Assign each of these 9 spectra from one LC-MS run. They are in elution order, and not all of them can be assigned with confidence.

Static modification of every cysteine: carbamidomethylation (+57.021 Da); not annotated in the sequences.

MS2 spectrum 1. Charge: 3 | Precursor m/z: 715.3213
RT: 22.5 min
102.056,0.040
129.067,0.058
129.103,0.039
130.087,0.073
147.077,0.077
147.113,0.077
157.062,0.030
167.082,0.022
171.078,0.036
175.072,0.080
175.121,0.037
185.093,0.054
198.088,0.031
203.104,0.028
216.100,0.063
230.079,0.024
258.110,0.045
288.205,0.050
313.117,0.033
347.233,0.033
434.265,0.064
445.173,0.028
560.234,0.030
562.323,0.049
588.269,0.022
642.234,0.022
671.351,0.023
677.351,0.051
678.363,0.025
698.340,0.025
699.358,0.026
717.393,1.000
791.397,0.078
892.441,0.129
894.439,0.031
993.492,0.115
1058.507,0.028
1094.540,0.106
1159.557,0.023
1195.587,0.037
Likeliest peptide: SSTNNDNNTTTTTNDQSSIK picked at isotope +1
Confidence in the match: 0.95
Peak labels:
892.441	y8
993.492	y9
1094.540	y10
175.072	b2
791.397	y7
147.077	a2
147.113	y1
130.087	y1-17
434.265	y4
677.351	y6
562.323	y5
258.110	b3-18
129.103	y1-18
1195.587	y11
347.233	y3
157.062	b2-18
445.173	int(TNND)

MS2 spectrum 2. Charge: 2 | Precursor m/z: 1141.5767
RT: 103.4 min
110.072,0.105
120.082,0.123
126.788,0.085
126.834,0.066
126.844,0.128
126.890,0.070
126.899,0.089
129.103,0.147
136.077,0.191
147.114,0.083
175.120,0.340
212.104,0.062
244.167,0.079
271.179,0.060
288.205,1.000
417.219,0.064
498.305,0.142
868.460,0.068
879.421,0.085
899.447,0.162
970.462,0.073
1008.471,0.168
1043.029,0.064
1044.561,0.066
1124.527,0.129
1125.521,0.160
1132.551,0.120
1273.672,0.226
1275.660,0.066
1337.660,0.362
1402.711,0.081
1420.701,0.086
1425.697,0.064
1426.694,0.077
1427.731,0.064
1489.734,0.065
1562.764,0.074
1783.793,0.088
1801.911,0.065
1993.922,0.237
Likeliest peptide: VIERPLYTWDESPYEDIR picked at isotope +1
Confidence in the match: 0.90
Peak labels:
288.205	y2
175.120	y1
1993.922	b16
1273.672	b10
136.077	imm Y
1008.471	y8
498.305	b4
1132.551	p-17^2
879.421	y7
1402.711	b11
970.462	y15^2
1489.734	b12
271.179	y2-17

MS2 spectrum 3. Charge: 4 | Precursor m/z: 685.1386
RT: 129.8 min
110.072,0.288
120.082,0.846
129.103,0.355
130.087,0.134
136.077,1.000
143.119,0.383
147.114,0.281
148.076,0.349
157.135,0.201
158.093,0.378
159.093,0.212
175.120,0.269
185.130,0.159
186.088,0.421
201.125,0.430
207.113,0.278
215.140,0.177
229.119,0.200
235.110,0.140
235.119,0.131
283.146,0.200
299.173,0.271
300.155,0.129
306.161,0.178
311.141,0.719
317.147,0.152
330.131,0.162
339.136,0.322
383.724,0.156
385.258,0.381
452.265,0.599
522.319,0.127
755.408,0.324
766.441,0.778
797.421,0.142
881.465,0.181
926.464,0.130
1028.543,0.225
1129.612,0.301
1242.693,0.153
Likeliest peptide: NAIVDKNPVISSAALISSYNLLPHAK picked at isotope +2
Confidence in the match: 0.90
Peak labels:
136.077	imm Y
452.265	y4
201.125	y2-17
186.088	b2
158.093	a2
129.103	y1-18
755.408	b7
1129.612	y10
110.072	imm H
147.114	y1
299.173	b3
1242.693	y11
317.147	int(SSAA)
130.087	y1-17

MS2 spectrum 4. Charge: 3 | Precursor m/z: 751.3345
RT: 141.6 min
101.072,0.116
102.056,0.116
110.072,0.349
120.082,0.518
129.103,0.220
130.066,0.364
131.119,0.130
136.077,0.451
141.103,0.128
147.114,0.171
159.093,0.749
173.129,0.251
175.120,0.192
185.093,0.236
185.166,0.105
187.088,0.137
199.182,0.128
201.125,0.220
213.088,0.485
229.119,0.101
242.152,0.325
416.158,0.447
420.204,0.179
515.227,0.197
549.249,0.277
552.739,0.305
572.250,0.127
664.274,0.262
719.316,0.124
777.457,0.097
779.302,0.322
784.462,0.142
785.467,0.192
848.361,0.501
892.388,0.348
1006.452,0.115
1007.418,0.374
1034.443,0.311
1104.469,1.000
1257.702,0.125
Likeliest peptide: DYHVGFEWLPDIDDEGGMR picked at isotope +1
Confidence in the match: 0.99
Peak labels:
1104.469	y10
159.093	imm W
120.082	imm F
848.361	b7
213.088	int(PD)
136.077	imm Y
416.158	b3
1007.418	y9
110.072	imm H
892.388	y8
779.302	y7
1034.443	b8
552.739	y10^2
549.249	y5
664.274	y6
185.093	int(PD-28)
201.125	int(DI-28)
515.227	b4
175.120	y1
420.204	y4
572.250	b5
719.316	b6
102.056	imm E
1006.452	a8
229.119	int(DI)

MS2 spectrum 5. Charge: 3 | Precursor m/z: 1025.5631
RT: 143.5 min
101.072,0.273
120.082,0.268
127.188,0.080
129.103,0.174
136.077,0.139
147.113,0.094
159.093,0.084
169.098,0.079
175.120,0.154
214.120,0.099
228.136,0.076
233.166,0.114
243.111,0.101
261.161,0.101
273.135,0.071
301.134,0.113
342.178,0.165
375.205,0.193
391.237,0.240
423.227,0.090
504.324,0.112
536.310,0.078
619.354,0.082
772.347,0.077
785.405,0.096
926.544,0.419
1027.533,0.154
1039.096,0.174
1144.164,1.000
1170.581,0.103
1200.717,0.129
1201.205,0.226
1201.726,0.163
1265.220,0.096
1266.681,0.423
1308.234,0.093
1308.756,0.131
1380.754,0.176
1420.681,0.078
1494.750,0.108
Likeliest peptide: GEQGSSQLPLPAVFAAPVRPDLVHSVFVR picked at isotope +1
Confidence in the match: 0.45
Lower-ranked matches: GEQGSSQ[Deamidated]LPLPAVFAAPVRPDLVHSVFVR (confidence 0.15)
Peak labels (first sequence):
1144.164	y21^2
101.072	imm Q
120.082	imm F
1039.096	y19^2
175.120	y1
1200.717	y22^2
1308.234	y24^2
536.310	y9^2

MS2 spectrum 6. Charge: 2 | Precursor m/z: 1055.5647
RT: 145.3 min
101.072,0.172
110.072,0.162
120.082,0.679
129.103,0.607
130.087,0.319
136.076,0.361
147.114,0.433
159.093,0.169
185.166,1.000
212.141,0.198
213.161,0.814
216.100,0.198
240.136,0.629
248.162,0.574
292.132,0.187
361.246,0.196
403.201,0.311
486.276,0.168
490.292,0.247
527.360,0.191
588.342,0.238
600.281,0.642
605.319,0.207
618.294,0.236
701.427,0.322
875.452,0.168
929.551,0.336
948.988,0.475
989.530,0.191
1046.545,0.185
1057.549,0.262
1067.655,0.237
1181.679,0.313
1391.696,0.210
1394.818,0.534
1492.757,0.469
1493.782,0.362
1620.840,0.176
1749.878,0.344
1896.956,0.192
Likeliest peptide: VIFGSITSSIDRLDDELTK picked at isotope +1
Confidence in the match: 0.99
Peak labels:
185.166	a2
213.161	b2
120.082	imm F
129.103	y1-18
248.162	y2
948.988	y17^2
1492.757	y13
147.114	y1
130.087	y1-17
490.292	y4
1391.696	y12
605.319	y5
361.246	y3
1896.956	y17
989.530	y8
292.132	int(FGS)
1046.545	p-17^2
486.276	b5-18
875.452	y16^2

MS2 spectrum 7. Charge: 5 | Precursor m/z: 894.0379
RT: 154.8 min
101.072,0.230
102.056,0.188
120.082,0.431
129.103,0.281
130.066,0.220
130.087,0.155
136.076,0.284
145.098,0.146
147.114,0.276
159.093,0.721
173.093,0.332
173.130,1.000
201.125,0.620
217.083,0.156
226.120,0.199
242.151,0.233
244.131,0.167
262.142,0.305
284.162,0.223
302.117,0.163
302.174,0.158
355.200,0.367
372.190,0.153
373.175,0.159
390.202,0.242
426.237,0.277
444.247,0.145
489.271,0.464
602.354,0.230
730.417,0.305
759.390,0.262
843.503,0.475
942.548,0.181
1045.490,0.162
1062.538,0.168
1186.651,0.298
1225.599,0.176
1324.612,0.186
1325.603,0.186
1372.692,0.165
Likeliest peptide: SLTAAPEGSIVLLHACCHNPTGMDLTSEQWDEVLQIVQDK picked at isotope +3
Confidence in the match: 0.80
Lower-ranked matches: SLTAAPEGSIVLLHACCHN[Deamidated]PTGMDLTSEQWDEVLQIVQDK picked at isotope +2 (confidence 0.10)
Peak labels (first sequence):
173.130	a2
159.093	imm W
201.125	b2
843.503	y7
489.271	y4
355.200	b4-18
173.093	int(TA)
262.142	y2
730.417	y6
1186.651	y10
129.103	y1-18
426.237	b5-18
147.114	y1
390.202	y3
242.151	int(LQ)
101.072	imm Q
602.354	y5
284.162	b3-18
102.056	imm E
244.131	y2-18
302.117	int(WD)
373.175	y3-17
302.174	b3
217.083	int(SE)
130.087	y1-17
372.190	y3-18
145.098	int(TA-28)
444.247	b5

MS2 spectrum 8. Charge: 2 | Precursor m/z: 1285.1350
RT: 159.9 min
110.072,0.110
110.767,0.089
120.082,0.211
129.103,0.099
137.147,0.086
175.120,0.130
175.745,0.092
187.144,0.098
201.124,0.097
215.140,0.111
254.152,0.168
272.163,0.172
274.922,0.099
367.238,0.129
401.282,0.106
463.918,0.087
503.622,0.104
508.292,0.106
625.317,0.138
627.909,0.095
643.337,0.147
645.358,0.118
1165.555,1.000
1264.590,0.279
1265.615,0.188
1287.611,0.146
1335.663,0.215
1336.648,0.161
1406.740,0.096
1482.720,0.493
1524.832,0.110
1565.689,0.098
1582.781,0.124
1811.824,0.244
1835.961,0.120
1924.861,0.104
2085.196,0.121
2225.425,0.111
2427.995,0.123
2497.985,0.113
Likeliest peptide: GLTLEELDDVFAVPMYEHAVYR picked at isotope +2
Confidence in the match: 0.90
Peak labels:
1165.555	y9
1482.720	y12
1811.824	y15
1335.663	y11
120.082	imm F
272.163	b3
254.152	b3-18
643.337	b6
625.317	b6-18
175.120	y1
367.238	b4-18
645.358	y5
215.140	int(LT)
110.072	imm H
508.292	y4
187.144	int(LT-28)

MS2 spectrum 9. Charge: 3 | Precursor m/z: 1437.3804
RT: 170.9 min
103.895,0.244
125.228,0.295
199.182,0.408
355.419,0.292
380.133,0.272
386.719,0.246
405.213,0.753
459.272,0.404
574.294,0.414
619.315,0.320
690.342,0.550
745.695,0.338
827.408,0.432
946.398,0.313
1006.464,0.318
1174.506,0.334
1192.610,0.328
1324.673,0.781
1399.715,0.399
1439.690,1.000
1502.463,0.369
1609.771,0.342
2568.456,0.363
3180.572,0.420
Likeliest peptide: ILDNYEQQADILLNNMELNNNEVVNAPSSLIHAVDGSNK picked at isotope +1
Confidence in the match: 0.35
Lower-ranked matches: ILDN[Deamidated]YEQQADILLNNMELNNNEVVNAPSSLIHAVDGSNK (confidence 0.05)
Peak labels (first sequence):
405.213	y4
690.342	y7
827.408	y8
199.182	a2
619.315	b5

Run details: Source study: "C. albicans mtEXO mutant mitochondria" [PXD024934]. Species: Candida albicans. Conditions of this sample: material: isolated mitochondria; extract: FASP trypsin digest. Proteolytic enzyme: trypsin. How were the spectra acquired? On LTQ Orbitrap Elite, using HCD.